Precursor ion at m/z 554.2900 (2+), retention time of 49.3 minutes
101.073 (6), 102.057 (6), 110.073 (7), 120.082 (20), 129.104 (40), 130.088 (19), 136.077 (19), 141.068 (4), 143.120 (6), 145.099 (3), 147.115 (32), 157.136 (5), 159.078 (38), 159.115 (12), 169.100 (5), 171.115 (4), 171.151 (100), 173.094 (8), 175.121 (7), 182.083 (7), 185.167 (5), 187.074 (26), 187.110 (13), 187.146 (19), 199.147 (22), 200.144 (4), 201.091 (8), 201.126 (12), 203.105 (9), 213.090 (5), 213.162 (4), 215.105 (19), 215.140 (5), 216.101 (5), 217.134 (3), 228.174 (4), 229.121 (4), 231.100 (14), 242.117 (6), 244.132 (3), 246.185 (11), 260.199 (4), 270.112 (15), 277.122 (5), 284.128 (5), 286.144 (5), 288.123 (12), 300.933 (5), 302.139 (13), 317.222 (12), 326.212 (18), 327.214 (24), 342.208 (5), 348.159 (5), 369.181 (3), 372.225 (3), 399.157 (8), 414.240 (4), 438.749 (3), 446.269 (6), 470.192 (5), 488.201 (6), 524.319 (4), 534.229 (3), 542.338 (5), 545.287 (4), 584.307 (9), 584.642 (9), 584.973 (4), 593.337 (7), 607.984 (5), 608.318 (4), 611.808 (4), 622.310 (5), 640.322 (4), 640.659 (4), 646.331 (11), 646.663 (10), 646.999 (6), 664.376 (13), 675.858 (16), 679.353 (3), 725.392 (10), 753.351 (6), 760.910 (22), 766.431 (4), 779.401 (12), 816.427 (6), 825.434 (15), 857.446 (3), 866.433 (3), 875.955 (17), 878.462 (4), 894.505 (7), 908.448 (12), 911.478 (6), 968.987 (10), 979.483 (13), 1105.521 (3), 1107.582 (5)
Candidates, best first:
  KAEDAFEAVK (confidence 90%)
PTMs: none | Elemental formula: C49H78N12O17 | Explained intensity: 22% | Bond coverage: 9 of 9 | Precursor neutral mass: 1106.565 Da
Annotation:
E immonium	102.057
F immonium	120.082
y1-H2O	129.104
y1-NH3	130.088
y1	147.115
b2	200.144
y2-H2O	228.174
y2	246.185
y3	317.222
y4	446.269
prec-H2O++	545.287
y5	593.337
y6	664.376
y7	779.401
y8	908.448
y9	979.483
prec	1107.582

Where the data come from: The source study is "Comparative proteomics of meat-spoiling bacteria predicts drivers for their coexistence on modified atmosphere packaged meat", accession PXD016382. Experimental condition: material: bacterial cells; medium: meat simulation medium; time: exponential growth phase. Proteolytic enzyme: trypsin. The instrument in this experiment was Q Exactive HF-X; ions were fragmented by HCD.